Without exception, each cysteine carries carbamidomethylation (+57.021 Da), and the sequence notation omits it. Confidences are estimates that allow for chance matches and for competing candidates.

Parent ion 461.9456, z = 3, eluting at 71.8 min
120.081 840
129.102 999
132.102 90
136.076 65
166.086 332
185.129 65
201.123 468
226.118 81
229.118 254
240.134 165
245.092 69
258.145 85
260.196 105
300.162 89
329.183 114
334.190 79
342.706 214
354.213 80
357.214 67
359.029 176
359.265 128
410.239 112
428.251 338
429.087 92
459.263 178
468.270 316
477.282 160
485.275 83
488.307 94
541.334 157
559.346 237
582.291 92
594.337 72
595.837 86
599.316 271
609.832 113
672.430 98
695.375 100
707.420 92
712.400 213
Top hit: LNKQDLLAEKVL
Posterior probability: 99%
Chemical formula: C62H110N16O19 | Precursor error: +1.2 ppm | Matched intensity: 29% | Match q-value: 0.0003 | Protein match: Guanine nucleotide-binding protein G(s) subunit alpha isoforms short (GNAS, P63092) | Position in protein: 291-302 | Species: Homo sapiens | Observed mass: 1382.815 Da | Order not shown by the fragments: L1-D5, K10-V11
Peak assignments: 428.25 int. AEKV | 599.32 b(5) | 559.35 y(5) | 712.40 b(6) | 541.33 y(5)-H2O | 359.27 y(3) | 329.18 int. AEK | 695.38 b(6)-NH3 | 672.43 y(6) | 488.31 y(4) | 582.29 b(5)-NH3 | 132.10 y(1) | 300.16 b(5)^2+ | 485.28 int. KQDL | 357.21 int. EKV

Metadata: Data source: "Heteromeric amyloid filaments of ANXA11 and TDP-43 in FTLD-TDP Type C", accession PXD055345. Sample origin: Homo sapiens. Enzyme: chymotrypsin. Tandem mass spectra were obtained on Q Exactive Plus by means of HCD fragmentation.